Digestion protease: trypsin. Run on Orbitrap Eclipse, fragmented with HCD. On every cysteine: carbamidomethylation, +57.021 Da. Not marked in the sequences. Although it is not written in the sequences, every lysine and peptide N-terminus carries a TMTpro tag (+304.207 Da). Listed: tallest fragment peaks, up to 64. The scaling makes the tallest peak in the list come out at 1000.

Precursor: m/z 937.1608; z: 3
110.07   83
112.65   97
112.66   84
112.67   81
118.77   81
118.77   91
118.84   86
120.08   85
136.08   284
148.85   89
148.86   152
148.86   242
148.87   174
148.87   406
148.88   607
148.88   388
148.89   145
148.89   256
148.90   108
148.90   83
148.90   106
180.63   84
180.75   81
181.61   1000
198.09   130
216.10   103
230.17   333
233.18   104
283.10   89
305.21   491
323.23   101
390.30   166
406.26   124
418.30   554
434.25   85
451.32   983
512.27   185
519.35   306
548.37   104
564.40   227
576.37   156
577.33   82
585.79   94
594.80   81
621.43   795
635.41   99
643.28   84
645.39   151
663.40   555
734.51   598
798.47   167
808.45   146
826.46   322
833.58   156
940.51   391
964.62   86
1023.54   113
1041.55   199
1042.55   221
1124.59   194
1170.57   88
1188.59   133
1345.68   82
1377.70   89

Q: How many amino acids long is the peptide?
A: 21 amino acid residues.

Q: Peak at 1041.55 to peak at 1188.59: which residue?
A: The step is 147.04; methionine (M) with oxidation has residue mass 147.04 and matches it.

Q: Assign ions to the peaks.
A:
451.32,y1
564.40,y2
621.43,y3
734.51,y4
833.58,y5
964.62,y6
418.30,b1
519.35,b2
576.37,b3
663.40,b4
826.46,b5
940.51,b6
1041.55,b7
1188.59,b8
645.39,b4-H2O
808.45,b5-H2O
1023.54,b7-H2O
1124.59,b8-CH4SO
1170.57,b8-H2O
390.30,a1
548.37,a3
635.41,a4
798.47,a5
198.09,internal NT-H2O
216.10,internal NT
136.08,immonium Y
305.21,whole tag
1042.55,b7+i

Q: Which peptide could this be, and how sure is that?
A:
* LTGSYNTM[+15.9949]VGNNEGSMVLGLK (99%)

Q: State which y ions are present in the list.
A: y1, y2, y3, y4, y5 and y6.

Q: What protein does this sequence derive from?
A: Sorting and assembly machinery component 50 homolog (SAMM50, Q9Y512), residues 128 to 148.